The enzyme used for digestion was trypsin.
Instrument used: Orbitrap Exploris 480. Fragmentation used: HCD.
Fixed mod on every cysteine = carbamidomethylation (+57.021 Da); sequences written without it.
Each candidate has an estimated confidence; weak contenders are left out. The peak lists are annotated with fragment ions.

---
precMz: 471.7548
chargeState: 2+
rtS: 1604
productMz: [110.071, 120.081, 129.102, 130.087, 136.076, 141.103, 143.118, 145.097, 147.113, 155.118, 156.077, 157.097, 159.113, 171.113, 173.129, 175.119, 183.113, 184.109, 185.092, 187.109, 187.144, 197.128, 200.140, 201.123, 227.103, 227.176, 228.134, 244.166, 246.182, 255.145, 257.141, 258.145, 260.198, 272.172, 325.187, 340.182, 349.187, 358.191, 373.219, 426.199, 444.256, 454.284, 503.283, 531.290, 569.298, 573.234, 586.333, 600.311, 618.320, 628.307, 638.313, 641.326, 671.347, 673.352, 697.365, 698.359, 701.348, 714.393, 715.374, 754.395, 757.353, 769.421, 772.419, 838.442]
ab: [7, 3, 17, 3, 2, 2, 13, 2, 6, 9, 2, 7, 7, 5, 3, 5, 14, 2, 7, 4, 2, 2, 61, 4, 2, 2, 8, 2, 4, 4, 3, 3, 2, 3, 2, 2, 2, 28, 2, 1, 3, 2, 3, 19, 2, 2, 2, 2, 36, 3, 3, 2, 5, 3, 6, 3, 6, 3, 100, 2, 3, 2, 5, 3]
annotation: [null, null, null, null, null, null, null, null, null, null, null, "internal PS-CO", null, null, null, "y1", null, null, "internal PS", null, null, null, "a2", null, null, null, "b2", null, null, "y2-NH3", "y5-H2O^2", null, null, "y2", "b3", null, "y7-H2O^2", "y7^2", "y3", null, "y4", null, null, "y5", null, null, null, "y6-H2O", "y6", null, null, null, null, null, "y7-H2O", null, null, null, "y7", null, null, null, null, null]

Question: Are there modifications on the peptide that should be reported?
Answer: No modifications to list.

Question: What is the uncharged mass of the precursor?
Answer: Multiplying (m/z − 1.00728) by 2 gives a neutral mass of 941.495 Da.

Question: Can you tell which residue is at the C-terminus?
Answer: Arginine, written R.

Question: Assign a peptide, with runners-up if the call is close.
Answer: NLPSSATPR
Confidence in the match: almost certain